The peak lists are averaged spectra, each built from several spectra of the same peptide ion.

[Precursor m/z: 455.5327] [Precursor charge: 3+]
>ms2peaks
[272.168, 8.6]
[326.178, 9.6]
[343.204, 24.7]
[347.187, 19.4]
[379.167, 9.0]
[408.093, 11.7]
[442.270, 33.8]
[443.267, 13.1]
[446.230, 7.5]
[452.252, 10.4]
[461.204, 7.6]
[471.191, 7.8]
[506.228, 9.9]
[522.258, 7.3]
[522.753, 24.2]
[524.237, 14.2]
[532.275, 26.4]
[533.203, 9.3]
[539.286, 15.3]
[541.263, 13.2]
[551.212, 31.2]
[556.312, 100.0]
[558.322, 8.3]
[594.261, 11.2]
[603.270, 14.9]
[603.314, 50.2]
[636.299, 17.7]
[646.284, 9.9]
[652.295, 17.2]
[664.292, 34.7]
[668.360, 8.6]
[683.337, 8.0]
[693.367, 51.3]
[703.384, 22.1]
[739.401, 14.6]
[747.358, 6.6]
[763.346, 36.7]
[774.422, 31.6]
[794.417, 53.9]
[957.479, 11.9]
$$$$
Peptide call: C(cam)C(cam)SYTHNVAPR - 99%
Modifications: carbamidomethylation on C1 and carbamidomethylation on C2
Calculated mass: 1363.5761 Da
Matched intensity: 47%
Stretches of unproven order: P10-R11
Ions assigned: 272.168 y2 | 326.178 y3-NH3 | 343.204 y3 | 347.187 y6^2 | 408.093 b3 | 442.270 y4 | 443.267 y4 isotope | 522.753 y9^2 | 539.286 y5-NH3 | 556.312 y5 | 594.261 y10-NH3^2 | 693.367 y6 | 794.417 y7 | 957.479 y8

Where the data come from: The specimen is from Zea mays. Fragmented by CID.